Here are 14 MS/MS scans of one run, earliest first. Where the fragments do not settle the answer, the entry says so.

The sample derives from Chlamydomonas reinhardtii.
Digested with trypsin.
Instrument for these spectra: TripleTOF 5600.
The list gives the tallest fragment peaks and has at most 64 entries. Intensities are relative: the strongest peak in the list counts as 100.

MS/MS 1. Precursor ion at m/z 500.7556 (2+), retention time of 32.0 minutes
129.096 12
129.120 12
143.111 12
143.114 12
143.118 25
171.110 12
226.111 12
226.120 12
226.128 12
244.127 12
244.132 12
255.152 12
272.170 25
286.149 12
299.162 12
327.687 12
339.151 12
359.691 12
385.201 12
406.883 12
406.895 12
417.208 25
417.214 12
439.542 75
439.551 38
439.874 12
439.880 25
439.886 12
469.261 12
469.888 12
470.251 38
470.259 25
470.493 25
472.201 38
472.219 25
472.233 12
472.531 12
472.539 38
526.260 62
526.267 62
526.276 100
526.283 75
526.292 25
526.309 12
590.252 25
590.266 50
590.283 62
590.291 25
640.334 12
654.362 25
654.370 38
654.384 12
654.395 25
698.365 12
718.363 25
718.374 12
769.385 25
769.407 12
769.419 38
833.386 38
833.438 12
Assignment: unassigned

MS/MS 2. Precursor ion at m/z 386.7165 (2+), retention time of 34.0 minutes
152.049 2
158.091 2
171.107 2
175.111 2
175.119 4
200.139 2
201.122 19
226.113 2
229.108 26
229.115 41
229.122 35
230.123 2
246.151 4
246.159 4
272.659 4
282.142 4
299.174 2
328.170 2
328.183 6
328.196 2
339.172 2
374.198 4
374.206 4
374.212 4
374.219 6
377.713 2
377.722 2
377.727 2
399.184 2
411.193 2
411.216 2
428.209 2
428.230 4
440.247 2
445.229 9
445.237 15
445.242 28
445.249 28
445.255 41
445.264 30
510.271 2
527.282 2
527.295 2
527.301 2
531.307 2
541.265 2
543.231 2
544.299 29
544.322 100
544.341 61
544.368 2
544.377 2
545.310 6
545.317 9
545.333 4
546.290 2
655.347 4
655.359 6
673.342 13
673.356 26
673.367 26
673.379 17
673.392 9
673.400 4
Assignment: VEVAQAR
Match confidence: highly likely
Close rivals: nothing close
Modifications: none
Bond coverage: 6 of 6
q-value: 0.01
Stretches of unproven order: none
Peak labels: y5 at 544.32, b2 at 229.12, y4 at 445.26, y6 at 673.37, a2 at 201.12, b3 at 328.18, y1 at 175.12, y2 at 246.16, y5 2+ at 272.66, y3 at 374.21, y4-NH3 at 428.23, y6-H2O at 655.35, y1-NH3 at 158.09, int(VAQ) at 299.17, precursor-H2O 2+ at 377.71, b5 at 527.28, y5-NH3 at 527.30

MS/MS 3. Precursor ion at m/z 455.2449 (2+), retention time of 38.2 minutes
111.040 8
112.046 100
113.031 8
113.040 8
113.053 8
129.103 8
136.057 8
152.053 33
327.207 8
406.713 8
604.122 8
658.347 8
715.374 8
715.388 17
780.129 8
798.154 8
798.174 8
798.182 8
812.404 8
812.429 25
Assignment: unknown

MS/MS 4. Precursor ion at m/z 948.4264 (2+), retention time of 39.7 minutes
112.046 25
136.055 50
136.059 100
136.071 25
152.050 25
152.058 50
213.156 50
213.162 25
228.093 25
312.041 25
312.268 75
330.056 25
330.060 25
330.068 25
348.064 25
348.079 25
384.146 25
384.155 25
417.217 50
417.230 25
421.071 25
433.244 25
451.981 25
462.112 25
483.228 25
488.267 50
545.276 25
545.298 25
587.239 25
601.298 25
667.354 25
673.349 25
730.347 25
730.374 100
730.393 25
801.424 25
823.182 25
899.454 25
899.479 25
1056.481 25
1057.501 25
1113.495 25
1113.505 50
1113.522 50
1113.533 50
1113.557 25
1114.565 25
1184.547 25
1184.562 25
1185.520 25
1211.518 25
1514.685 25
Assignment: VLAGGSEAGGS[+79.9663]EAGGAGAGAGGR
Match confidence: highly likely
Close rivals: nothing close
Modifications: phosphorylation on S11
Bond coverage: 6 of 22
Stretches of unproven order: V1-L2, A3-A13, G15-A16, G19-R23
Peak labels: y5 at 417.22, y6 at 488.27, y15-H3PO4 at 1113.51, b2 at 213.16, y7 at 545.28, y9 at 673.35, y10 at 730.35, y14-H3PO4 at 1056.48, y16-H3PO4 at 1184.55, y20-H3PO4 at 1514.69

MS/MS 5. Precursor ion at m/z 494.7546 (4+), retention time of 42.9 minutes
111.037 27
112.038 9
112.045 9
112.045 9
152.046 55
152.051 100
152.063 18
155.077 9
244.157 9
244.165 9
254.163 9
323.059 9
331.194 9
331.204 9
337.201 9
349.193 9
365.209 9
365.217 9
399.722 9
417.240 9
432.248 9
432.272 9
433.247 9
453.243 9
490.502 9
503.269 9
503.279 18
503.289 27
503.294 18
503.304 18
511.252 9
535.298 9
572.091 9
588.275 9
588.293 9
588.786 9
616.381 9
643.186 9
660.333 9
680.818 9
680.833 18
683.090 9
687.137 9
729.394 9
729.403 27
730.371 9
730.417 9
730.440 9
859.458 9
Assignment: RPTPAHS[+79.9663]PPPGAGGLATSPK
Match confidence: about even
Close rivals: RPT[+79.9663]PAHSPPPGAGGLATSPK [less likely]
Peak labels, taking the likeliest candidate: y5 at 503.28, y2 at 244.17, b2 at 254.16, y3 at 331.19, y7 2+ at 337.20, y4 at 432.25, precursor-NH3 4+ at 490.50, b11 2+ at 588.28, y6 at 616.38, b14 2+ at 680.82, b7-H3PO4 at 729.39, y8 at 730.42

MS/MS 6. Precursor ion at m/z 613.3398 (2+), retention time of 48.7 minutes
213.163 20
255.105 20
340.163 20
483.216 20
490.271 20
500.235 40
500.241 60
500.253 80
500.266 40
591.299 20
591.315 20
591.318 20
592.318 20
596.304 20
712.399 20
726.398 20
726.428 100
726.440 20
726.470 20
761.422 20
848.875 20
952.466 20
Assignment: no reliable match

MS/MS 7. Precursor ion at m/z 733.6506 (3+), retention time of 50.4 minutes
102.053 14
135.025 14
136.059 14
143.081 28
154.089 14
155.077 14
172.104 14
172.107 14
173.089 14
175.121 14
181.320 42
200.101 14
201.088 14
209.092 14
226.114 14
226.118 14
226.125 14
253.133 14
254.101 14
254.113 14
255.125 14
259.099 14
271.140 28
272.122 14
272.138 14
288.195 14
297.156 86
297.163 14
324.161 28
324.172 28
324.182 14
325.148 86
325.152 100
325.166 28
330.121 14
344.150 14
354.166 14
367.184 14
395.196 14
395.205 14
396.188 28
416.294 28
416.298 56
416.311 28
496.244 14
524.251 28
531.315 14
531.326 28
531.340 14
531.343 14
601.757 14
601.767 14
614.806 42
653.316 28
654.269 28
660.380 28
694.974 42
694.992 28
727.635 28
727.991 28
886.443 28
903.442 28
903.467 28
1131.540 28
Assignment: QAAAAEELDDS[+79.9663]DNEEDKLR
Match confidence: almost certain
Close rivals: nothing close
Modifications: phosphorylation on S11
Bond coverage: 8 of 18
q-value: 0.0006
Stretches of unproven order: Q1-A2, A4-D12, K17-L18
Peak labels: b4-NH3 at 325.15, y3 at 416.30, b3 at 271.14, b4-H2O at 324.17, b5-NH3 at 396.19, b6-H2O at 524.25, y4 at 531.33, b7-NH3 at 654.27, y5 at 660.38, precursor-H2O 3+ at 727.64, y7-NH3 at 886.44, y7 at 903.44, a2 at 172.11, y1 at 175.12, b2 at 200.10, b3-H2O at 253.13, b3-NH3 at 254.11, int(AAE) at 272.12, y6 2+ at 395.21, y10-H3PO4 2+ at 601.77

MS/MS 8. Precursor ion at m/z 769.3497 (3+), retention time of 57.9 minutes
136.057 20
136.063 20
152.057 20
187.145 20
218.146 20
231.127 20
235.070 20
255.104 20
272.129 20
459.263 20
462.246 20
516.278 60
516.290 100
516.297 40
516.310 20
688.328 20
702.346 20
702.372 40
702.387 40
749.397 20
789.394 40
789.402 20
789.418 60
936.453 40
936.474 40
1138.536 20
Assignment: LT[+79.9663]GKHETSSM[+15.9949]SDFSWGVANR
Match confidence: less likely
Close rivals: LTGKHETS[+79.9663]SM[+15.9949]SDFSWGVANR [less likely]; LTGKHET[+79.9663]SSM[+15.9949]SDFSWGVANR [less likely]; LTGKHETSS[+79.9663]M[+15.9949]SDFSWGVANR [less likely]
Peak labels, taking the likeliest candidate: y5 at 516.29, y6 at 702.37, y8 at 936.47, y4 at 459.26, b7-H3PO4 at 749.40, y7 at 789.40, y10 at 1138.54

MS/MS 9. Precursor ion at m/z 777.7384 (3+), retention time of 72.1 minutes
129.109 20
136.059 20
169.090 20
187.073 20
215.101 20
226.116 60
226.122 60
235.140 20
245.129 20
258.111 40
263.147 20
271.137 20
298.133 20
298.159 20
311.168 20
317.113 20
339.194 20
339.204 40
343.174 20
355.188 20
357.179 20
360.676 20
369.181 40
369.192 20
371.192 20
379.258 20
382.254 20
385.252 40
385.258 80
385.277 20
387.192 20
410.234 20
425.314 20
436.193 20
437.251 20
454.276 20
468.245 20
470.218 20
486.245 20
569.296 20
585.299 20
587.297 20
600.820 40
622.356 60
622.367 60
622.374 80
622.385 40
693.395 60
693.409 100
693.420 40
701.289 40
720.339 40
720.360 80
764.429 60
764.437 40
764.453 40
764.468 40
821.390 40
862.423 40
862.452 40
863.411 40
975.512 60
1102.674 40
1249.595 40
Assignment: VDVTATSTAADVPQLAAPAS[+79.9663]PLR
Match confidence: highly likely
Close rivals: nothing close
Modifications: phosphorylation on S20
Bond coverage: 7 of 22
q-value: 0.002
Stretches of unproven order: V1-D2, V3-T6, S7-V12, P13-Q14, P18-S20, P21-R23
Peak labels: y7-H3PO4 at 693.41, y3 at 385.26, y6-H3PO4 at 622.37, y9 at 975.51, int(AAD) at 258.11, int(PQL) at 339.20, y11 2+ at 600.82, y6 at 720.34, y8-H3PO4 at 764.44, y8 at 862.42, b2 at 215.10, int(AADV) at 357.18, y6 2+ at 360.68, y7-H2O 2+ at 387.19, y4-H3PO4 at 454.28, b5-H2O at 468.25, b6-H2O at 569.30, b6 at 587.30

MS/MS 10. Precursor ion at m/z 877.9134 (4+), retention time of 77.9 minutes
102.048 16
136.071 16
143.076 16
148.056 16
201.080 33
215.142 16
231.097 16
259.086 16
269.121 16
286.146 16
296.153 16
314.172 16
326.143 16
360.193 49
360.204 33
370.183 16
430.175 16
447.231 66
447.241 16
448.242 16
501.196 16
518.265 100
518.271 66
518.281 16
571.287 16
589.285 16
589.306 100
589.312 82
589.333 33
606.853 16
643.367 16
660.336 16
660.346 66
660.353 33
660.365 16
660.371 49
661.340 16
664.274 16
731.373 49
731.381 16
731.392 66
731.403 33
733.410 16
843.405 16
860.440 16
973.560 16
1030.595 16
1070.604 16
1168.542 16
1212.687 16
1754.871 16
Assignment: EAPPT[+79.9663]PERPLAALSYASSDDEEELEAAAASGQR
Match confidence: highly likely
Close rivals: nothing close
Modifications: phosphorylation on T5
Bond coverage: 7 of 32
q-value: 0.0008
Stretches of unproven order: E1-L10, A11-E25, G31-R33
Peak labels: y6 at 589.31, y4 at 447.23, y5 at 518.27, y7 at 660.35, y3 at 360.20, int(LEA) at 314.17, y8 at 731.38, y9-NH3 at 843.41, b10 at 1168.54

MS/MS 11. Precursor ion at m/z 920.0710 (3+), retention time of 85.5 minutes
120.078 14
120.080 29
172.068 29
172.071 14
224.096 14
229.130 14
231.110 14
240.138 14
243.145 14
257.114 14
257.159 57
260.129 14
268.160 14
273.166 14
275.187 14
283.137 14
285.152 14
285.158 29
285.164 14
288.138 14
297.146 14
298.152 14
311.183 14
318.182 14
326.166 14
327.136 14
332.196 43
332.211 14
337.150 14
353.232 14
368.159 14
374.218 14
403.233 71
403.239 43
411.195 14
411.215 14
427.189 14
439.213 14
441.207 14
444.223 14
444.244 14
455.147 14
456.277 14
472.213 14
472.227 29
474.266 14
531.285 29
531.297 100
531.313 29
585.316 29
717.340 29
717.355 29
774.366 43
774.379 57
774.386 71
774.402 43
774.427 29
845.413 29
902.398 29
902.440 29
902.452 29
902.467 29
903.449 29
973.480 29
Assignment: no confident match

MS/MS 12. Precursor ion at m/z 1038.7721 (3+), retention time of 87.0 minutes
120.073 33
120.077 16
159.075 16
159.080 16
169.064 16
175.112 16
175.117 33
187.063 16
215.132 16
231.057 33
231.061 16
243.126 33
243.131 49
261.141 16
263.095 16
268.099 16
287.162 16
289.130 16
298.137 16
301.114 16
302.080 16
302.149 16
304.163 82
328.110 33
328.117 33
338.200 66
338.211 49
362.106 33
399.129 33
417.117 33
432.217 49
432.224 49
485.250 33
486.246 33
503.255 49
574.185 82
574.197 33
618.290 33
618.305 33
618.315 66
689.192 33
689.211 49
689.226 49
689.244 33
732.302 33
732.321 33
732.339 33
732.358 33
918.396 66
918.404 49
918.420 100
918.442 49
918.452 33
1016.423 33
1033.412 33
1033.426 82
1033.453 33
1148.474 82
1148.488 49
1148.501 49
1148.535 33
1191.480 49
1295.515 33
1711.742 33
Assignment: ELLM[+15.9949]PDDMDDLVDADDFDDGENWQER
Match confidence: more likely than not
Close rivals: ELLMPDDM[+15.9949]DDLVDADDFDDGENWQER [less likely]
Peak labels, taking the likeliest candidate: y2 at 304.16, y8 at 1033.43, y9 at 1148.47, b2 at 243.13, b3-H2O at 338.21, y3 at 432.22, b4 at 503.26, y7 at 918.40, y20-H2O 2+ at 1191.48, y1 at 175.12, int(PDD) at 328.11, b4-H2O at 485.25, y4 at 618.31, y5 at 732.34, y8-NH3 at 1016.42, y10 at 1295.52, int(GEN) at 301.11

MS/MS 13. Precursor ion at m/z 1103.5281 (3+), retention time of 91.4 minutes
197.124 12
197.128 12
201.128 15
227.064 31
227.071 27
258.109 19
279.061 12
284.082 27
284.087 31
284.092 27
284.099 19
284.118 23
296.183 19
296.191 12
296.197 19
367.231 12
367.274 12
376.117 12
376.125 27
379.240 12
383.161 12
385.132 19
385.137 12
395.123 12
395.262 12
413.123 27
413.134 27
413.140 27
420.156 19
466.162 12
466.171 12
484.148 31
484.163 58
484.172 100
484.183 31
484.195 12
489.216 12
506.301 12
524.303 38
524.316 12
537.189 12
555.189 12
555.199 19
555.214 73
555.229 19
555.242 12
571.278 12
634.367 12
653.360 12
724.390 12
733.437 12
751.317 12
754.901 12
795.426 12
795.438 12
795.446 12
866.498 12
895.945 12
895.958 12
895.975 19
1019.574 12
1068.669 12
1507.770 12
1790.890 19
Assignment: no peptide assigned

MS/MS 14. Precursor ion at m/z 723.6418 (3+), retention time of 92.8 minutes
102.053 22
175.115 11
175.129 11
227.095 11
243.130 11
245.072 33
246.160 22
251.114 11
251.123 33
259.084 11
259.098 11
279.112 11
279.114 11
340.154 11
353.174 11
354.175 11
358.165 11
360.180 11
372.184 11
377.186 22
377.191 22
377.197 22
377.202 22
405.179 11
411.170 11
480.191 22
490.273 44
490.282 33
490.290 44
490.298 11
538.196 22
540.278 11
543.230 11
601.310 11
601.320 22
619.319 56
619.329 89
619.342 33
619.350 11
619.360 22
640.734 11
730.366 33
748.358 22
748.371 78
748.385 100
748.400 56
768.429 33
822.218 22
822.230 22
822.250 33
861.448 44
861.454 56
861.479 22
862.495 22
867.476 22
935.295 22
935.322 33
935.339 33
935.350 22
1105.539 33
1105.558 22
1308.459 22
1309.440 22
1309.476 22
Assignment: DASHS[+79.9663]EDLEDELEELMAR
Match confidence: more likely than not
Close rivals: DAS[+79.9663]HSEDLEDELEELMAR [less likely]
Peak labels, taking the likeliest candidate: y6 at 748.37, y5 at 619.32, y7 at 861.45, y4 at 490.28, y6-H2O at 730.37, b8 at 935.32, y9 at 1105.54, y2 at 246.16, y3 at 377.20, b5-H3PO4 at 480.19, b7 at 822.23, int(EDL-H2O) at 340.15, int(EDL) at 358.17, b4 at 411.17, y5-H2O at 601.31